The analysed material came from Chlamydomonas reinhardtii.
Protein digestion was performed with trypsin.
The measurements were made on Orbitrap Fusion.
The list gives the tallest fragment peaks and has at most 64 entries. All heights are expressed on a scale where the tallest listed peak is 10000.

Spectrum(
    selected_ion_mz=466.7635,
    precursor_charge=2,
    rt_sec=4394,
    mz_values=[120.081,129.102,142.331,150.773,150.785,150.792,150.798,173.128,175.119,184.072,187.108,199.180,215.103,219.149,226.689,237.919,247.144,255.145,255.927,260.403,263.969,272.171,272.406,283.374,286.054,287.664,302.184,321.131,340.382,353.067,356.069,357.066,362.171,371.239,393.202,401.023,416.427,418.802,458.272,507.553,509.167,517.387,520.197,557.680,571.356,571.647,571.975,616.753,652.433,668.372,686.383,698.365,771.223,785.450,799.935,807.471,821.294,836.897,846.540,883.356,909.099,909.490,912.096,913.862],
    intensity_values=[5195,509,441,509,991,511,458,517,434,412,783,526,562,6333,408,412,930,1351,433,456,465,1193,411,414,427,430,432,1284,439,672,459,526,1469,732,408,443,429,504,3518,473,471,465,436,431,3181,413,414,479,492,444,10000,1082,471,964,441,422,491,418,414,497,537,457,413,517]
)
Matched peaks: 175.12 -> y1 | 272.17 -> y2 | 371.24 -> y3 | 458.27 -> y4 | 571.36 -> y5 | 686.38 -> y6 | 785.45 -> y7 | 247.14 -> b2 | 362.17 -> b3 | 255.15 -> y2-NH3 | 668.37 -> y6-H2O | 219.15 -> a2 | 187.11 -> int. SV | 215.10 -> int. VD | 120.08 -> Imm-F
Candidates, best first:
  FVDISVPR	very strong
PTMs: none
Chemical formula: C43H69N11O12
Theoretical neutral mass: 931.5127 Da
Mass error: -0.3 ppm
Bond coverage: 7 of 7
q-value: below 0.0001
Protein match: Glutamyl-tRNA reductase (HemA, Q9FPR7)
Residues: 362-369
Neutral mass: 931.512 Da
Stretches of unproven order: none